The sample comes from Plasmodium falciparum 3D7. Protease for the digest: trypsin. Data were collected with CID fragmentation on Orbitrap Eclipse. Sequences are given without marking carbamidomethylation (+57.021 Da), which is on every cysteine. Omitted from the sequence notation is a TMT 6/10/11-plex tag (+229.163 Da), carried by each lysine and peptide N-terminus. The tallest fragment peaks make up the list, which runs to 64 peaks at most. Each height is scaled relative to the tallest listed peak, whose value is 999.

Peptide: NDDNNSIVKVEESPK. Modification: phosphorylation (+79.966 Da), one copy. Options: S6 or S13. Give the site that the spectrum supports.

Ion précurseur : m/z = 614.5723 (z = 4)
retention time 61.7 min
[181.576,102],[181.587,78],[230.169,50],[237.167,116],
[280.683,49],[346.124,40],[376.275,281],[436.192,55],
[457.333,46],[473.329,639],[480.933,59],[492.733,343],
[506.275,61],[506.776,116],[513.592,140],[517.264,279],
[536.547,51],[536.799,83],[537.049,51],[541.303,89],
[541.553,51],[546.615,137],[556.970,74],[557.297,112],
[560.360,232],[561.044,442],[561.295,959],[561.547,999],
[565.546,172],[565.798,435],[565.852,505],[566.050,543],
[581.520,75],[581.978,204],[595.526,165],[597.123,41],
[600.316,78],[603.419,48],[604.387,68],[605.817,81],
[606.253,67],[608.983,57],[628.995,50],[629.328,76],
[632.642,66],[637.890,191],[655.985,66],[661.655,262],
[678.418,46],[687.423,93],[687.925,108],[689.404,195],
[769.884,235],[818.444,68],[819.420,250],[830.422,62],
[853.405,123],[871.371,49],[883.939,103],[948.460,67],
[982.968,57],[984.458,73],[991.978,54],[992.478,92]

Position of the modification: S6. Written out: NDDNNS[Phospho]IVKVEESPK. The ion evidence from y3 at 560.360, b9^2 at 769.884 and b10^2 at 819.420 matches a modified S6 and not a modification on S13.

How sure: very high, 99%
Ions assigned:
whole tag	230.169
y2^2	237.167
y3^2	280.683
EES internal	346.124
y1	376.275
y2	473.329
y3	560.360
y7^2	637.890
y8-H2O^2	678.418
y8^2	687.423
y8^2 isotope	687.925
y4	689.404
b9^2	769.884
y5	818.444
b10^2	819.420
b6-H3PO4	871.371
b11^2	883.939
b12^2	948.460
b13-H2O^2	982.968
b7-H3PO4	984.458
b13^2	991.978
b13^2 isotope	992.478